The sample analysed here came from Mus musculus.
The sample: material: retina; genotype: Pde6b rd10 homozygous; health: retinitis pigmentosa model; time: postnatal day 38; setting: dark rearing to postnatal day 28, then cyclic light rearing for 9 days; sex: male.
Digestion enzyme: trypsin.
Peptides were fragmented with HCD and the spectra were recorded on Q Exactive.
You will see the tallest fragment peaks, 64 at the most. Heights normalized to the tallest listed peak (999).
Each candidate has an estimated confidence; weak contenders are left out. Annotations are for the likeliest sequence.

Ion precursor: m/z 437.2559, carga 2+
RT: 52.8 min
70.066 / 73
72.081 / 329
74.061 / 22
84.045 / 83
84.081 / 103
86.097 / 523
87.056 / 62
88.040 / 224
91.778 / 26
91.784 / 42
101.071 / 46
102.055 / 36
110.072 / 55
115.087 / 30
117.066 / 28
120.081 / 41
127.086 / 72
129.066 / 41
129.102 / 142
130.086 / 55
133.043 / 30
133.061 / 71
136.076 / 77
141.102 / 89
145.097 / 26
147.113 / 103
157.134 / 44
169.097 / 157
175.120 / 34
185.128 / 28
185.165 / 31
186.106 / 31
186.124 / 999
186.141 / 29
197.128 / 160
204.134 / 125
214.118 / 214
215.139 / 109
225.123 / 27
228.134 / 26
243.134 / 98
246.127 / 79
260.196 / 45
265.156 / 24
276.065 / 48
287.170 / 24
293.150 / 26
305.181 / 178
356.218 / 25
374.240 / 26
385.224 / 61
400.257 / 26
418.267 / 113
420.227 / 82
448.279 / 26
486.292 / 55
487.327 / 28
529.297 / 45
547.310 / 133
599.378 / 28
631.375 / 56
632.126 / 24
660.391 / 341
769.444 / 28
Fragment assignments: 186.124: a2; 86.097: Imm-L/I; 660.391: y6; 72.081: Imm-V; 214.118: b2; 305.181: y3; 197.128: int LT-H2O; 129.102: y1-H2O; 547.310: y5; 204.134: y2; 418.267: y4; 215.139: int LT; 147.113: y1; 84.081: Imm-K-NH3; 243.134: int LE; 84.045: Imm-E-H2O; 87.056: a1; 130.086: y1-NH3; 529.297: y5-H2O; 102.055: Imm-E; 225.123: int LE-H2O; 400.257: y4-H2O; 356.218: int LEL; 265.156: y5-H2O²⁺; 287.170: y3-H2O; 74.061: Imm-T
Likeliest peptide: NVLELTGK - almost certain
Modifications: none; Molecular formula: C38H68N10O13; Theoretical neutral mass: 872.4967 Da; Precursor error: +0.6 ppm; Bonds covered: 6 of 7; From protein: Glutamine amidotransferase-like class 1 domain-containing protein 3, mitochondrial (Gatd3, Q9D172); Position in protein: 259-266; Organism: Mus musculus